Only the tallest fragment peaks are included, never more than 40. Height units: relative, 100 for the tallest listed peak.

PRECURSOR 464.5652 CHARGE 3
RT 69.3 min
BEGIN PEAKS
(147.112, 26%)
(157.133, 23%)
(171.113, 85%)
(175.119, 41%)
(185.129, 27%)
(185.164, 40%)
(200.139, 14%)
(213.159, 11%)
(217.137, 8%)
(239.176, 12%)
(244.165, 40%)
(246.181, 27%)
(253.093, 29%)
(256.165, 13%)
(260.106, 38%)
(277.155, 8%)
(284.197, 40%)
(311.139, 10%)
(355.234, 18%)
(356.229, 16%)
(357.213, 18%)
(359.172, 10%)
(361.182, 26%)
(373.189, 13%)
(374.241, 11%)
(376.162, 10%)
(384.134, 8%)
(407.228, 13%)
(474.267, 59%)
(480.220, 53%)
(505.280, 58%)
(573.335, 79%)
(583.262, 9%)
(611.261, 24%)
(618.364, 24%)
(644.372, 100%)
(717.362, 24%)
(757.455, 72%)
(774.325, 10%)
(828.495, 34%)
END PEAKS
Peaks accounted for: y4 (505.28); b4 (480.22); y2 (246.18); y1 (147.11); b5 (611.26); y5 (618.36); y3-NH3 (357.21); y3-H2O (356.23); a2 (200.14); internal LMQ (373.19); y3 (374.24); b6 (774.33); internal MQV (359.17); a5 (583.26); internal HDM (384.13)
Assignment: NIHDMYLMQVK, confident, 99%
Modified residues: none
Elemental formula: C61H98N16O17S2
Monoisotopic mass: 1390.6737 Da
Error: +0.0 ppm
Matched intensity: 27%
Observed mass: 1390.674 Da
Residues the ladder does not order: N1-D4
Likely interfering peptide: VALAVLADR, charge 2, m/z 464.28; its peaks: b2 (171.11); y1 (175.12); b3 (284.20); b4 (355.23); y3 (361.18); y4 (474.27); y5 (573.34); y6 (644.37); y7 (757.46); y8 (828.50)

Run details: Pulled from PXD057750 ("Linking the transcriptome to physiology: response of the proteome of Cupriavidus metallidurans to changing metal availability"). Sample: Cupriavidus metallidurans CH34. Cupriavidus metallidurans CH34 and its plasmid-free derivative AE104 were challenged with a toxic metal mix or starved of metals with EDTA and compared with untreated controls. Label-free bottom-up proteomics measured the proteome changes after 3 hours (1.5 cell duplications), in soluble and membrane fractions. Cleaved with trypsin. MS/MS on Orbitrap Exploris 480, fragmentation by HCD.